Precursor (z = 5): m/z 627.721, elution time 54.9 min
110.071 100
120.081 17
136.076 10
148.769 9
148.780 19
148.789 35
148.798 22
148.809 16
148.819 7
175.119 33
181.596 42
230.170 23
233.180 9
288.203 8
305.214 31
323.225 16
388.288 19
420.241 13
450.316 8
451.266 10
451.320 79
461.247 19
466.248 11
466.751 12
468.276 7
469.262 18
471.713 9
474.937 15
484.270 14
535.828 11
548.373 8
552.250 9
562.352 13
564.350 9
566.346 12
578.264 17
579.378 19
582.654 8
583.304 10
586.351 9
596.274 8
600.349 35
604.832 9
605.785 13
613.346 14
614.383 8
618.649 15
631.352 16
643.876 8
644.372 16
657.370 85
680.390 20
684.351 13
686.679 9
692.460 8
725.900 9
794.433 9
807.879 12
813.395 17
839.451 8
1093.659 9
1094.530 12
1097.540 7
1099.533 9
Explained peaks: 451.320 y1 +K[TMTpro]; 566.346 y2 +D; 680.390 y3 +N; 794.433 y4 +N; 466.248 y5^2 +H; 535.828 b4^2; 600.349 b5^2 +E; 657.370 b6^2 +N; 725.900 b7^2 +H; 484.270 b7^3; 110.071 H immonium; 120.081 F immonium; 305.214 whole tag; 466.751 y5^2 iso1
Best candidate: [TMTpro]-K[TMTpro]FGEENHAFESDGFHNNDK[TMTpro] (prob. 99%)
Elemental formula: C120[13C]21H207N31[15N]6O43
Share of listed intensity explained: 40%
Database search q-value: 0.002

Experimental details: The analysed material came from Mus musculus. Recorded for this sample: material: liver; mixed channels: liver from 8 mouse strains (129S1/SvImJ, A/J, C57BL/6J, CAST/EiJ, NOD/ShiLtJ, NZO/HlLtJ, PWK/PhJ, WSB/EiJ). The digesting enzyme was trypsin. Acquisition details: instrument Orbitrap Eclipse, fragmentation HCD.